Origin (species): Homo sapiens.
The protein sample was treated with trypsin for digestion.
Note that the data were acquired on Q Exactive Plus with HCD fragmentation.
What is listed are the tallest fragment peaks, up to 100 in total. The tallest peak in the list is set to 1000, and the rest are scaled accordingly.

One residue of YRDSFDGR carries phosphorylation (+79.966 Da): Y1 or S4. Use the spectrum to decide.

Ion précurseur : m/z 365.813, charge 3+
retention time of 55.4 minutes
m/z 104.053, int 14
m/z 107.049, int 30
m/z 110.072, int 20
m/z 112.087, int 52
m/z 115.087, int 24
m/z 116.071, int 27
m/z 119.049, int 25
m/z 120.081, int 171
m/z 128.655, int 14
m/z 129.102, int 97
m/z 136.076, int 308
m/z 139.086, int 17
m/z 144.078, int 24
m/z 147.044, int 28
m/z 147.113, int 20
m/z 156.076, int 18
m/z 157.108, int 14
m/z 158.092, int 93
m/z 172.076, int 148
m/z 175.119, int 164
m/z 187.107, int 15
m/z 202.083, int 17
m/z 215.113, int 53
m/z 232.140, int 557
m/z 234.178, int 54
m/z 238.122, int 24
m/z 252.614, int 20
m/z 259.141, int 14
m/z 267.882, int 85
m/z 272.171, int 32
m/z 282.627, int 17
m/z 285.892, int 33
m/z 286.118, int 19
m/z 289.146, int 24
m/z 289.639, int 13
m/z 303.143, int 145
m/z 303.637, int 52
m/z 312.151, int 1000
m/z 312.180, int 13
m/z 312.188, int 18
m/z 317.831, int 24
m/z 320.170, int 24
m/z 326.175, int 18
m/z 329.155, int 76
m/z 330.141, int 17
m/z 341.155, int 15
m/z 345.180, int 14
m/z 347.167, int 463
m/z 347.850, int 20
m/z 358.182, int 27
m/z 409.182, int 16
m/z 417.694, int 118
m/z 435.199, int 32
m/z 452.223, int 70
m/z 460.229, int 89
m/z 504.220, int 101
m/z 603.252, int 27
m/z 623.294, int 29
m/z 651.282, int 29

Position of the modification: S4. Written out: YRDS[+79.9663]FDGR. b2+ at 320.170 and b3+ at 435.199 can be explained by S4 but not by Y1.

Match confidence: almost certain, 99%
Ion assignments: 112.087 (R-NH3 immonium), 120.081 (F immonium), 136.076 (Y immonium), 157.108 (y1-H2O+), 158.092 (y1-NH3+), 175.119 (y1+), 215.113 (y2-NH3+), 232.140 (y2+), 252.614 (b4-H3PO4++), 303.143 (b2-NH3+), 320.170 (b2+), 329.155 (y3-H2O+), 330.141 (y3-NH3+), 347.167 (y3+), 417.694 (y7-H3PO4++), 435.199 (b3+), 504.220 (b4-H3PO4+), 651.282 (b5-H3PO4+)